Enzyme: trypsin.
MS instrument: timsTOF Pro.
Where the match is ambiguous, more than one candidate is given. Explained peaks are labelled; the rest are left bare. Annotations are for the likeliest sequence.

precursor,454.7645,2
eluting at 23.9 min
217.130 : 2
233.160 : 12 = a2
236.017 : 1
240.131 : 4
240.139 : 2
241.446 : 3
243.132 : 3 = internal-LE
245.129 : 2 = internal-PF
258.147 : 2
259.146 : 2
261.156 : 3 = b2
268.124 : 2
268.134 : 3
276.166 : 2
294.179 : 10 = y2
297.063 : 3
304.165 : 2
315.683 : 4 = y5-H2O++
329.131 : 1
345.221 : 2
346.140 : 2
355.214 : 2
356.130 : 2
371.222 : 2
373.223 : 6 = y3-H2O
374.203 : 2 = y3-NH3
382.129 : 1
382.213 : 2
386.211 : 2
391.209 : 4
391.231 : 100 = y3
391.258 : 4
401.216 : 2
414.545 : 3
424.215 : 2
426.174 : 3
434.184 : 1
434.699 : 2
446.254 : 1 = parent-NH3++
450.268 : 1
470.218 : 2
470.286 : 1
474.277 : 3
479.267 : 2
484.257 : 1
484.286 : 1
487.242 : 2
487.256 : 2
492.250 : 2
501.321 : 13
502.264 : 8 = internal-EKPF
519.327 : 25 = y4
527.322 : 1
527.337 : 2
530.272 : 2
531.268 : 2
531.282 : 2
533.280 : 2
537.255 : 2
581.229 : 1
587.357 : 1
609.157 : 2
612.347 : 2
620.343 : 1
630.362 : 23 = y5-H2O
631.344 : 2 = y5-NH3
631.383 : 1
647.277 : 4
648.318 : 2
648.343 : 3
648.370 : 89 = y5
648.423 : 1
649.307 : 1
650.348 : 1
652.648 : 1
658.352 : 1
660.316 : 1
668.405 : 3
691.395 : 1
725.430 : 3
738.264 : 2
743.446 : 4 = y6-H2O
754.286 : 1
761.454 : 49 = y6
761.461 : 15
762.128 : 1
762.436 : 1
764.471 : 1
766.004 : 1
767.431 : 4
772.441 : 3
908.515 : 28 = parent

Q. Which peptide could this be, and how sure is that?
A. FLEKPFK
Certainty: 99%

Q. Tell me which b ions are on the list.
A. b2.

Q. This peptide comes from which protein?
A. Nitrogen assimilation regulatory protein ntrX (ntrX, A0A0H3C963), residues 102 to 108.

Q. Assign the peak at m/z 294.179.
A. The ion y2 gives the peak at m/z 294.179; it corresponds to the last 2 residues (FK), charge 1+.

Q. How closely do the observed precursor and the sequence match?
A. The error is -2.5 ppm relative to the theoretical m/z of 454.7656.